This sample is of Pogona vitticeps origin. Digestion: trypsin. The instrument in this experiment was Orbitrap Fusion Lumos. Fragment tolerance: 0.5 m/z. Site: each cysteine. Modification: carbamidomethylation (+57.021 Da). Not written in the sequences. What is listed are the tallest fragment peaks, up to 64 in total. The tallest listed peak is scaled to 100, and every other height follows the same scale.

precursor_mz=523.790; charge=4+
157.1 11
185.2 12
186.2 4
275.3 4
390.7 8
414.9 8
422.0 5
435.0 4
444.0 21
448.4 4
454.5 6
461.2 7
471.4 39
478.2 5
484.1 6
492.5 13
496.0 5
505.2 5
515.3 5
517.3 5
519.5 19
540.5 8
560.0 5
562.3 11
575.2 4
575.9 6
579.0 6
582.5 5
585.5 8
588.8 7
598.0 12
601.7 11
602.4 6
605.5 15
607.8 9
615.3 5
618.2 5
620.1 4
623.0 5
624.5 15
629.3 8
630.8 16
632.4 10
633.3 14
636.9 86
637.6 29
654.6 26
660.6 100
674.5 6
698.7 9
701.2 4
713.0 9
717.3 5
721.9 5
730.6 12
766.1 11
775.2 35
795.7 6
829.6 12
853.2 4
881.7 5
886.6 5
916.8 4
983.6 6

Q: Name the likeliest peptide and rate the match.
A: IASSGKPEKPNPGPVATGEKK
Estimated confidence: confident

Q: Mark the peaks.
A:
mz,ion
660.6,y20^3
636.9,y19^3
775.2,y15^2
444.0,y9^2
519.5,parent-H2O^4
633.3,y6
492.5,y10^2
185.2,b2
829.6,y8
730.6,b15^2
598.0,y12^2
157.1,a2
766.1,b16^2 or y15-H2O^2
562.3,y5
632.4,b13^2
607.8,y18^3
540.5,y11-H2O^2
461.2,y4
983.6,y10
615.3,y6-H2O
886.6,y9
275.3,y2

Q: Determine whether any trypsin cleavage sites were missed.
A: After K20; 1 in total.

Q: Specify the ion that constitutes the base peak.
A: m/z 660.6: y20^3, the last 20 residues (ASSGKPEKPNPGPVATGEKK), charge 3+.

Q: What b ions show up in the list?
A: b2, b13 and b15.